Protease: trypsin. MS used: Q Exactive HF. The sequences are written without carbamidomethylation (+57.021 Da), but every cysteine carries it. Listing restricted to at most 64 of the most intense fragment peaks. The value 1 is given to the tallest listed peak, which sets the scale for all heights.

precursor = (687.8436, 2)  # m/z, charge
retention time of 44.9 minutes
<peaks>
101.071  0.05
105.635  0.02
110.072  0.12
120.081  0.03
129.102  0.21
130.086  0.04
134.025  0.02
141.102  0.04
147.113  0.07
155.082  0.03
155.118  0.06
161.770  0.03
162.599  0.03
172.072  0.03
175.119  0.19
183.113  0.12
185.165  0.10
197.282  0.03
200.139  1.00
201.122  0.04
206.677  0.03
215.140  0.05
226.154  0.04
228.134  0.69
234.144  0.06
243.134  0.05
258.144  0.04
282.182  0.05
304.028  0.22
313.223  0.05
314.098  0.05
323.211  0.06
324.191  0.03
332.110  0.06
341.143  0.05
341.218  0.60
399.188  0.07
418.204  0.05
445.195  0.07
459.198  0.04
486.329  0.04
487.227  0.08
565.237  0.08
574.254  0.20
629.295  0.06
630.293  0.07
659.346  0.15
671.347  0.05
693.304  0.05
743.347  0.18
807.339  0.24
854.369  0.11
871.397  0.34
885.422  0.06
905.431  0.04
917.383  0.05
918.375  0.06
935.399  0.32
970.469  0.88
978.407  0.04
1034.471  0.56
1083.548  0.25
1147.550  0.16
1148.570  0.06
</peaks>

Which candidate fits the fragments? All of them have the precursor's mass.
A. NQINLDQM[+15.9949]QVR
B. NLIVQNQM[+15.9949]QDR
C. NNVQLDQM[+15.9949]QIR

Option: B; peptide: NLIVQNQM[+15.9949]QDR. How many b and y ions does each candidate match? 1 for A, 10 for B and 1 for C.

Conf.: firm, 99%
Marked peaks:
y(1) 175.119
y(3) 418.204
y(4) 565.237
y(5) 693.304
y(6) 807.339
y(7) 935.399
y(8) 1034.471
y(9) 1147.550
b(2) 228.134
b(3) 341.218
y(6)-CH4SO 743.347
y(7)-CH4SO 871.397
y(7)-H2O 917.383
y(7)-NH3 918.375
y(7)-H2O++ 459.198
y(8)-CH4SO 970.469
y(9)-CH4SO 1083.548
b(3)-H2O 323.211
b(3)-NH3 324.191
a(2) 200.139
a(3) 313.223
imm Q 101.071